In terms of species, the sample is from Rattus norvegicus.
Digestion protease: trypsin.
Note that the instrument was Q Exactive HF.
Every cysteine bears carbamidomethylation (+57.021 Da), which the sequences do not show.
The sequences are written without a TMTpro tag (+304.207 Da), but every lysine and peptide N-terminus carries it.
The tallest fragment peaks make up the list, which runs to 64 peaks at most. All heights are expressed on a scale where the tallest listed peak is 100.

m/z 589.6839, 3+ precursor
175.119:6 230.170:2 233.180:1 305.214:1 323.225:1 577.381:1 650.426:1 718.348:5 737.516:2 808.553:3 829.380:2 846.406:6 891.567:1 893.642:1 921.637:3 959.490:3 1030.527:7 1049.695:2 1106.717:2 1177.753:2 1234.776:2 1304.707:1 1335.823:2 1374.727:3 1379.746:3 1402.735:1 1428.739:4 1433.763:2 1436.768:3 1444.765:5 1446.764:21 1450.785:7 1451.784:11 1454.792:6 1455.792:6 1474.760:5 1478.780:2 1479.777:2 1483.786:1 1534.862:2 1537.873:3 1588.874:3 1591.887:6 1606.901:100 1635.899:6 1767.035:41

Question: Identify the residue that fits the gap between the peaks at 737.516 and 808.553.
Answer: gap=71.037; residue=alanine (A); residue mass=71.037

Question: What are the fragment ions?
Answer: 175.119 is y1+ | 305.214 is intact tag | 718.348 is y7+ | 737.516 is b1+ | 808.553 is b2+ | 829.380 is y8-NH3+ | 846.406 is y8+ | 893.642 is a3+ | 921.637 is b3+ | 959.490 is y9+ | 1030.527 is y10+ | 1049.695 is b4+ | 1106.717 is b5+ | 1177.753 is b6+ | 1234.776 is b7+ | 1335.823 is b8+ | 1767.035 is precursor+

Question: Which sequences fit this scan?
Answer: KAIQGAGTQER (prob. 0.99)

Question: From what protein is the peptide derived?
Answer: Annexin (Anxa7, F7F6D1), residues 277 to 287.

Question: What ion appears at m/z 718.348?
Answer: m/z: 718.348 | Ion: y7+ | Description: the last 7 residues (GAGTQER), charge 1+

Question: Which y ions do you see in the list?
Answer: y1, y7, y8, y9 and y10.

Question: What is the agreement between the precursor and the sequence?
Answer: The m/z should be 589.6838 in theory, so the error is +0.2 ppm.